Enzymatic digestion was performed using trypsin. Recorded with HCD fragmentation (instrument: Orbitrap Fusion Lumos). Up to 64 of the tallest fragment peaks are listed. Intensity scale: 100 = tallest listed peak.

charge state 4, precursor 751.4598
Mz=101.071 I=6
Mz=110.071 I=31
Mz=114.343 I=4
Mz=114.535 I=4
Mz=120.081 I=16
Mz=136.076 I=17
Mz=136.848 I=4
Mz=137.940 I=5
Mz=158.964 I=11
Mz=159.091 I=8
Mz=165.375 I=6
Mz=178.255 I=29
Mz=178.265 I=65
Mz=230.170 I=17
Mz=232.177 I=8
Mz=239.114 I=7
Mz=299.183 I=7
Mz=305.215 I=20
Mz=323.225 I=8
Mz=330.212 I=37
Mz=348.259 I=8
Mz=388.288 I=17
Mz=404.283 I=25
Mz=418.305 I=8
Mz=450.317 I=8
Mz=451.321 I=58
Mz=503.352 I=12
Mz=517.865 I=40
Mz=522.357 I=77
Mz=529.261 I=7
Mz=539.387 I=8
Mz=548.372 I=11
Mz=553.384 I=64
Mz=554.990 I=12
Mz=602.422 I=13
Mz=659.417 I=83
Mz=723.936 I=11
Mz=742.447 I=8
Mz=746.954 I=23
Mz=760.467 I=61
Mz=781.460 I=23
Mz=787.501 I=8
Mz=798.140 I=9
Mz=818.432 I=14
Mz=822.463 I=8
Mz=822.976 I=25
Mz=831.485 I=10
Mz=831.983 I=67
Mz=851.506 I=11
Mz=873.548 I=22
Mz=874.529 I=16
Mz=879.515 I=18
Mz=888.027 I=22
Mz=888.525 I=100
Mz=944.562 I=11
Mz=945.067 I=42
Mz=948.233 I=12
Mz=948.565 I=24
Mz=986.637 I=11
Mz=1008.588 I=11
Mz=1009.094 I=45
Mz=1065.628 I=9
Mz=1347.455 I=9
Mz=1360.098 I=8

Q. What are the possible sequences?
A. [+304.2071]-VVVK[+304.2071]APDEDTLIQLLTHAK[+304.2071]
Conf.: firm, 99%

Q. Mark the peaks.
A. 451.321 [y1 +K[+304.2071]]; 522.357 [y2 +A]; 659.417 [y3 +H]; 330.212 [y3 2+]; 760.467 [y4 +T]; 873.548 [y5 +L]; 986.637 [y6 +L]; 404.283 [b1 +[+304.2071]-V]; 503.352 [b2 +V]; 602.422 [b3 +V]; 517.865 [b4 2+ +K[+304.2071]]; 553.384 [b5 2+ +A]; 781.460 [b9 2+]; 831.983 [b10 2+ +T]; 888.525 [b11 2+ +L]; 945.067 [b12 2+ +I]; 1009.094 [b13 2+ +Q]; 851.506 [b18 3+]; 742.447 [y4-H2O]; 822.976 [b10-H2O 2+]; 879.515 [b11-H2O 2+]; 746.954 [precursor-H2O 4+]; 239.114 [TH internal]; 101.071 [imm(Q)]; 110.071 [imm(H)]; 305.215 [tag ion]

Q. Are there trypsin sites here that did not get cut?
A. The enzyme failed to cut after K4, giving a count of 1.

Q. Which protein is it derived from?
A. Peptidyl-tRNA hydrolase 2, mitochondrial (Ptrh2, Q8R2Y8), residues 118 to 136.